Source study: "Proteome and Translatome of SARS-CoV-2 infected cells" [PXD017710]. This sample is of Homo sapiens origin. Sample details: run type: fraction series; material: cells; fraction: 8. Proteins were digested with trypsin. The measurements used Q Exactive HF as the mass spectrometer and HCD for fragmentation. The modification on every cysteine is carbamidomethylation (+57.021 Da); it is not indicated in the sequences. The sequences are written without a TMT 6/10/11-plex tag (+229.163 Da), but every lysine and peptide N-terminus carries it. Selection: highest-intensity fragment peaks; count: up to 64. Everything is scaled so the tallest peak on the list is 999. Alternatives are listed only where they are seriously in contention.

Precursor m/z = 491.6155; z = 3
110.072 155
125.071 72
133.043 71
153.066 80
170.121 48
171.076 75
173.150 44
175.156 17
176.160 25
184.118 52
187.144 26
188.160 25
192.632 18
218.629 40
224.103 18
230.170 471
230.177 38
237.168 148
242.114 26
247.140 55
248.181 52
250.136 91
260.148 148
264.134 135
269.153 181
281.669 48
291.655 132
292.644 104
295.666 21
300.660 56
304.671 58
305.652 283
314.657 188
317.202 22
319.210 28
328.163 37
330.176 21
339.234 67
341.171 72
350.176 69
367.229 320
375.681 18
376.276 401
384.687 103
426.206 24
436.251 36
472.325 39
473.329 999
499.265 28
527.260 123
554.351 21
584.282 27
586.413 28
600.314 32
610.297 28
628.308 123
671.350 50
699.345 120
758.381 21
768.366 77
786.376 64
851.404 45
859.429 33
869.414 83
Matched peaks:
| m/z | ion |
|---|---|
| 376.276 | y1 +K |
| 473.329 | y2 +P |
| 237.168 | y2^2 |
| 586.413 | y3 +L |
| 367.229 | b1 +H |
| 184.118 | b1^2 |
| 527.260 | b2 +C |
| 264.134 | b2^2 |
| 628.308 | b3 +T |
| 314.657 | b3^2 |
| 699.345 | b4 +A |
| 350.176 | b4^2 |
| 786.376 | b5 +S |
| 610.297 | b3-18 |
| 305.652 | b3-18^2 |
| 341.171 | b4-18^2 |
| 768.366 | b5-18 |
| 384.687 | b5-18^2 |
| 869.414 | b6-18 |
| 339.234 | a1 |
| 499.265 | a2 |
| 600.314 | a3 |
| 671.350 | a4 |
| 758.381 | a5 |
| 110.072 | immonium H |
| 133.043 | immonium C(cam) |
| 230.170 | intact tag |
Suggested sequence: HCTASTLPK
Reliability: very high
PTMs: only the fixed ones | Monoisotopic mass: 1471.8223 Da | Mass error: +1.6 ppm | Intensity explained: 70% | Cleavages seen: 8 of 8 | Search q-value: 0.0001 | Protein match: Cytoskeleton-associated protein 5 (CKAP5, Q14008) | Location: 426-434 | Stretches of unproven order: none